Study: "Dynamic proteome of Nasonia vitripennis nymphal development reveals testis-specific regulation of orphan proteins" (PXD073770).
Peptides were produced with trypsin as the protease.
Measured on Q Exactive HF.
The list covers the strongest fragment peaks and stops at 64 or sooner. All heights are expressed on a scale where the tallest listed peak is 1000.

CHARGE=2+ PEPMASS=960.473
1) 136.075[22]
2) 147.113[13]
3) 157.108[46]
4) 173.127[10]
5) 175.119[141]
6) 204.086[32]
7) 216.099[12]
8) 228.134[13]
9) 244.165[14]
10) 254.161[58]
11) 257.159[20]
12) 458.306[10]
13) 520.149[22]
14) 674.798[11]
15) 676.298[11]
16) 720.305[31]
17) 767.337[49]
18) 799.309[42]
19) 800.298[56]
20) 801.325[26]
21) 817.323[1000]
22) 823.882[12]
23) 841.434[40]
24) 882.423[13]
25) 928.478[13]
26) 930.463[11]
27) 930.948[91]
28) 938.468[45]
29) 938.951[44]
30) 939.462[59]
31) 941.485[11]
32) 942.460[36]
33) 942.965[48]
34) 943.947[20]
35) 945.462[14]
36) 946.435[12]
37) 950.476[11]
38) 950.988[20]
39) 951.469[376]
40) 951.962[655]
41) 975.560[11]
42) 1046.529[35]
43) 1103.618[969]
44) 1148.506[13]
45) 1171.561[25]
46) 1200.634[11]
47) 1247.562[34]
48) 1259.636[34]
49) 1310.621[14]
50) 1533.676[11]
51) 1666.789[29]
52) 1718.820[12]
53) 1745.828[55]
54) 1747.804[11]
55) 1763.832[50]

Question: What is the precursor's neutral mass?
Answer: Neutral mass: 1918.931 Da; formula: (m/z − 1.00728) × 2.

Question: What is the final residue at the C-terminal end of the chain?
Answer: Arginine [R].

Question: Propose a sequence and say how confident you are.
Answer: RPSSNC(cam)DPYAVTNALVR
Confidence: very strong, 99%
Close rivals: none

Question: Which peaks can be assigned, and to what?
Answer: 136.075 imm Y | 157.108 y_1-H2O | 175.119 y_1 | 216.099 int(TN) | 254.161 b_2 | 257.159 y_2-NH3 | 458.306 y_4 | 674.798 b_12²⁺ | 767.337 b_14²⁺ | 799.309 b_7-H2O | 800.298 b_7-NH3 | 817.323 b_7 | 823.882 b_15²⁺ | 882.423 y_16²⁺ | 951.469 prec-H2O²⁺ | 951.962 prec-NH3²⁺ | 1103.618 y_10 | 1200.634 y_11-H2O | 1247.562 b_11 | 1533.676 b_14 | 1666.789 y_15 | 1745.828 b_16 | 1763.832 y_16

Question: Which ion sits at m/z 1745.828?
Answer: For m/z 1745.828, the assignment is b_16: the first 16 residues (RPSSNCDPYAVTNALV), charge 1+.

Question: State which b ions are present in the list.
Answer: b2, b7, b11, b12, b14, b15 and b16.

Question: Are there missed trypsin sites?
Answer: None.

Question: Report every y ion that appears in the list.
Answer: y1, y4, y10, y15 and y16.